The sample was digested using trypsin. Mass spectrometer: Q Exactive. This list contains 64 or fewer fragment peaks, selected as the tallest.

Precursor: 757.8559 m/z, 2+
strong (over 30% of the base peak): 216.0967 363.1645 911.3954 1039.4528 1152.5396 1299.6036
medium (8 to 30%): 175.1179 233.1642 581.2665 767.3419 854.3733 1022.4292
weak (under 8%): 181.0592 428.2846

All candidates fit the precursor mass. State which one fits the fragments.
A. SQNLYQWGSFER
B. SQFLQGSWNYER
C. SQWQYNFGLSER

B
Match counts for b and y ions: 3 for A, 10 for B and 3 for C.

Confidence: secure
Peak identities: y1 +R = 175.12 | y4 +NYE = 581.27 | y5 +W = 767.34 | y6 +S = 854.37 | y7 +G = 911.40 | y8 +Q = 1039.45 | y9 +L = 1152.54 | y10 +F = 1299.60 | b2 +SQ = 216.10 | b3 +F = 363.16 | y8-NH3 = 1022.43